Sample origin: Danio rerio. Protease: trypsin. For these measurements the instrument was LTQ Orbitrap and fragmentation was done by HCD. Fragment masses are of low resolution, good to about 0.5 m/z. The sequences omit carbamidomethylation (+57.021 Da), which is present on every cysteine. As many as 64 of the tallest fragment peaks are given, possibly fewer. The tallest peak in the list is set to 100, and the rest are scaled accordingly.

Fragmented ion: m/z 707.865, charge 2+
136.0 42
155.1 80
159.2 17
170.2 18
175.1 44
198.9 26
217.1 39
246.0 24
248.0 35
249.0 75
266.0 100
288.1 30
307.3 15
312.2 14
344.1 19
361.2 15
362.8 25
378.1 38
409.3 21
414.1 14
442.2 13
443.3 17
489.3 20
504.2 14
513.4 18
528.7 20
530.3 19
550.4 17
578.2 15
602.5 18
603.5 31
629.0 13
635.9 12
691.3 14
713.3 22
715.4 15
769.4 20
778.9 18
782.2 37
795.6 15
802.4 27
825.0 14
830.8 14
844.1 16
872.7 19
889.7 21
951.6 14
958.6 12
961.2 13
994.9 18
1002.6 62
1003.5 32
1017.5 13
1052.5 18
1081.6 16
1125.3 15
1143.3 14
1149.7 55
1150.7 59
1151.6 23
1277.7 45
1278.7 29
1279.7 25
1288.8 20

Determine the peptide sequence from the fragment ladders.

With m/z 707.865 and charge 2+, the precursor has a neutral mass of 1413.715 Da.

y series read C-terminus first; origin at water plus a proton (19.018):
y1 175.1: +156.1 = R
y2 361.2: +186.1 = W
y3 489.3: +128.1 = K/Q
y4 602.5: +113.2 = L/I
y6 802.4: +199.9 = perhaps A + E, or L/I + S, or T + V (order unknown)
y7 889.7: +87.3 = S
y8 1002.6: +112.9 = L/I
y9 1149.7: +147.1 = F
y10 1277.7: +128.0 = K/Q
What remains between the final y ion and the whole peptide (MH+)? 137.0 = H

These singly charged ions give only part of the sequence: H(K/Q)FLS(199.9 Da)L(K/Q)WR. Read L as L or I.

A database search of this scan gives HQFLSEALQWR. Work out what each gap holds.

The gap of 199.9 is EA, calculated 200.080.
Peptide mass: 1413.715 Da (calculated).

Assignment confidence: 99%
Fragment annotation: 266.0 b2, 249.0 b2-NH3, 1002.6 y8, 1149.7 y9, 1277.7 y10, 175.1 y1, 248.0 b2-H2O, 1003.5 y8 iso1, 1278.7 y10 iso1, 802.4 y6, 889.7 y7, 489.3 y3, 344.1 y2-NH3, 602.5 y4, 159.2 W immonium, 361.2 y2, 307.3 b5 2+